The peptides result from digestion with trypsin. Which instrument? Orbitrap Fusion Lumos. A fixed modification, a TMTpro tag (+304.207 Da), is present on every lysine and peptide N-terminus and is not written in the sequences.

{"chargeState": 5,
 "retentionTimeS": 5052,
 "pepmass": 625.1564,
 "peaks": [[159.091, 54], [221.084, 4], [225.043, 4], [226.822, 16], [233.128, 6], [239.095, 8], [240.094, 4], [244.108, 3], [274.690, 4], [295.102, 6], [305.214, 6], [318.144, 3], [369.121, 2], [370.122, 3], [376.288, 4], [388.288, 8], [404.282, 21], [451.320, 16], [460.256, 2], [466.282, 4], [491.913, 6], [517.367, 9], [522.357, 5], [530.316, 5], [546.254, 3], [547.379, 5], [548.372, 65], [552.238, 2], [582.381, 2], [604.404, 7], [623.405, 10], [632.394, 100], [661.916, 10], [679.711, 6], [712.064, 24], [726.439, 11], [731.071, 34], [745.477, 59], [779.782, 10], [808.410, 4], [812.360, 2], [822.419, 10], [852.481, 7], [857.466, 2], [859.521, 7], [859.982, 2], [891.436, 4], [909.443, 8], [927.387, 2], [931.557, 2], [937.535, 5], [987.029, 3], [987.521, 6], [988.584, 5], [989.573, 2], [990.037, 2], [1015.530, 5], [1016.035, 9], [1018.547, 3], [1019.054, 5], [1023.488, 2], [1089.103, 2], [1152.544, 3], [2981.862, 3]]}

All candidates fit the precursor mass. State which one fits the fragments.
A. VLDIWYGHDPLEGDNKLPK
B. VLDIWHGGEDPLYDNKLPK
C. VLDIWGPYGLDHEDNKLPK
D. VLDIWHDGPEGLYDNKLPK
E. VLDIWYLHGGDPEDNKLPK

C: VLDIWGPYGLDHEDNKLPK.

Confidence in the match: very strong
Explained peaks:
* 632.394 = b3
* 548.372 = y2
* 745.477 = b4
* 159.091 = immonium W
* 731.071 = y14^3+
* 712.064 = y13^3+
* 404.282 = b1
* 451.320 = y1
* 726.439 = y7^2+
* 661.916 = y6^2+
* 517.367 = b2
* 604.404 = y5^2+
* 852.481 = y9^2+
* 679.711 = y12^3+
* 305.214 = tag ion
* 937.535 = y11^2+
* 547.379 = y4^2+
* 530.316 = y8^3+
* 988.584 = b6
* 274.690 = y2^2+
* 376.288 = a1
* 244.108 = internal WG
* 318.144 = internal GPY
* 546.254 = internal PYGLD
* 931.557 = b5